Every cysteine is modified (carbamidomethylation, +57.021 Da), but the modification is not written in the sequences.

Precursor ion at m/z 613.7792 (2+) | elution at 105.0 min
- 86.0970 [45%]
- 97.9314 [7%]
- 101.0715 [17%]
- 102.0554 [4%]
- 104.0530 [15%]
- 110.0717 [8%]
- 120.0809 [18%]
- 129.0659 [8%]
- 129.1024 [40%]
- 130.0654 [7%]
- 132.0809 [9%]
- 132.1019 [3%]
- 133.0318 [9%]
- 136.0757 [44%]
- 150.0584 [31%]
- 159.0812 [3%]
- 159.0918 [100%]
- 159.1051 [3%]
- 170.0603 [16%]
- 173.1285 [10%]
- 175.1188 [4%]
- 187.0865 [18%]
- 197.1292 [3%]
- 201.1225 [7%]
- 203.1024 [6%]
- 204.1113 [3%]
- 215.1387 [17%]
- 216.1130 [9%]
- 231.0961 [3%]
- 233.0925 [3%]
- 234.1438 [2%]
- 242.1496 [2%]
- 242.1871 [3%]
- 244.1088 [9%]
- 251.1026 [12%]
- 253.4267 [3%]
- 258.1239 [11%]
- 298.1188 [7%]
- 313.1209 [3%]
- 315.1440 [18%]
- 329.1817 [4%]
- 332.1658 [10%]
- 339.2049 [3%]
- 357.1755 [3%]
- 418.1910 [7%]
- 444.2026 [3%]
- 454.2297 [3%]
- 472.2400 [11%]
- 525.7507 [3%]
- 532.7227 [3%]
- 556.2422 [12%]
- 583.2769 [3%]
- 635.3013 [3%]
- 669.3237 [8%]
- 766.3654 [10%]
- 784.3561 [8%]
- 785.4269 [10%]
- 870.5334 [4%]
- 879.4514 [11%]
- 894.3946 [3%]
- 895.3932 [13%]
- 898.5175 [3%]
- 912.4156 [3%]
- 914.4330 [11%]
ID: AGWQDLKDYM, probability 99%
Chemical formula: C55H79N13O17S; Monoisotopic mass: 1225.5438 Da; Error: +0.1 ppm; Matched intensity: 54%; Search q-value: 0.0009; From protein: RRM domain-containing protein (NEMVEDRAFT_v1g85456, A7RL13); Residues: 116-125; Organism: Nematostella vectensis; Precursor neutral mass: 1225.544 Da; Residues whose order the peaks leave open: A1-G2, K7-D8
Ions assigned:
- imm(L/I), 86.0970
- a2, 101.0715
- imm(M), 104.0530
- b2, 129.0659
- imm(Y), 136.0757
- y1, 150.0584
- imm(W), 159.0918
- internal GW-CO, 216.1130
- internal LK, 242.1871
- internal GW, 244.1088
- y2, 313.1209
- b3, 315.1440
- internal QDL, 357.1755
- internal DLKD, 472.2400
- y4, 556.2422
- y5, 669.3237
- y6, 784.3561
- y7-H2O, 894.3946
- y7-NH3, 895.3932
- y7, 912.4156
- b8, 914.4330

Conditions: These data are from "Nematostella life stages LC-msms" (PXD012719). The sample analysed here came from Nematostella vectensis. The peptides result from digestion with trypsin. For these measurements the instrument was Q Exactive and fragmentation was done by HCD.